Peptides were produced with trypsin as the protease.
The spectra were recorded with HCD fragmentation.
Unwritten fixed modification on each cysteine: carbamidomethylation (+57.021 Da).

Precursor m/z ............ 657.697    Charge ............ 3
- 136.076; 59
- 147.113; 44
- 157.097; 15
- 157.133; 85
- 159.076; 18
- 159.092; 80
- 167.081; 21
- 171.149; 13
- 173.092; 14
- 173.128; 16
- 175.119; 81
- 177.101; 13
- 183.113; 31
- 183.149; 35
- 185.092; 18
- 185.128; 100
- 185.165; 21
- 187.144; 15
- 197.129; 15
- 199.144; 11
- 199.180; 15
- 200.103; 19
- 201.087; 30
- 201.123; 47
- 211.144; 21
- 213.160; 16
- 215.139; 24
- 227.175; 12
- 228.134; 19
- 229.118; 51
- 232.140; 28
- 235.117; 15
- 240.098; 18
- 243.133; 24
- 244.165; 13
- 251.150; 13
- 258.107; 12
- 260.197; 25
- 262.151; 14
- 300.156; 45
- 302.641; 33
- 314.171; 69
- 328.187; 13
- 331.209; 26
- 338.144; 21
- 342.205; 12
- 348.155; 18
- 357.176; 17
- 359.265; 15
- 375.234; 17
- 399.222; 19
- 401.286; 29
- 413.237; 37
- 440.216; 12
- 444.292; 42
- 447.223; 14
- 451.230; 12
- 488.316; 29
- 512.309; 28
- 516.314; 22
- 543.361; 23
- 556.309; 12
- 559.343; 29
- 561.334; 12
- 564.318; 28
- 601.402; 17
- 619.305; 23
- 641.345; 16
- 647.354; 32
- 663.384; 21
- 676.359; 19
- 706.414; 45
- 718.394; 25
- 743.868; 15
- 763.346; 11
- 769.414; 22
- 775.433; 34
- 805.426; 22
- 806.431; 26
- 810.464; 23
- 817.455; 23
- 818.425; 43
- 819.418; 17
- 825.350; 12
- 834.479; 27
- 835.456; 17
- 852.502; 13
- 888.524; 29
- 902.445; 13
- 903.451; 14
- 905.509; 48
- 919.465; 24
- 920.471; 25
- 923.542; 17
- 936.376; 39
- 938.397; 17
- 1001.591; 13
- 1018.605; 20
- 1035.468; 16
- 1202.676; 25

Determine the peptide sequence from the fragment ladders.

In neutral form, the 3+ precursor at m/z 657.697 has a mass of 1970.069 Da.

From the C-terminus, the y series, with water plus one proton (19.018) as its origin:
y1 147.113: +128.095 = K
y2 260.197: +113.084 = L/I
y3 359.265: +99.068 = V
y5 559.343: +200.078 = possibly A + E
y6 706.414: +147.071 = F
y7 834.479: +128.065 = Q
y8 905.509: +71.030 = A
y 1202.676: +297.167 = a stretch that the mass alone does not identify
Subtract the last y ion from the whole peptide (MH+): 768.40 = a stretch that the mass alone does not identify

b ladder from the N-terminus, baseline proton = 1.007:
b2 185.128: +184.121 = possibly A + L/I
b3 314.171: +129.043 = E
b4 413.237: +99.066 = V
b5 512.309: +99.072 = V
b6 641.345: +129.036 = E
b7 769.414: +128.069 = Q

Putting the steps together: [184.121 Da]EVVEQ[297.167 Da]AQF[200.078 Da]VLK. This is not a full sequence. I and L are not distinguished.

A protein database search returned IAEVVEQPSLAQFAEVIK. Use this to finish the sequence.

184.121: IA, 184.121 by calculation
297.167: PSL, 297.169 by calculation
200.078: AE, 200.080 by calculation
Whole peptide: calculated 1970.072 Da, measured 1970.069.

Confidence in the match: 99%
Matched peaks:
* 185.128 = b2
* 157.133 = a2
* 314.171 = b3
* 905.509 = y8
* 300.156 = internal AEV
* 706.414 = y6
* 147.113 = y1
* 413.237 = b4
* 559.343 = y5
* 512.309 = b5
* 834.479 = y7
* 1202.676 = y11
* 260.197 = y2
* 769.414 = b7
* 399.222 = internal AEVV
* 348.155 = internal FAE
* 357.176 = internal VEQ
* 641.345 = b6
* 359.265 = y3
* 447.223 = internal FAEV
* 328.187 = internal EVV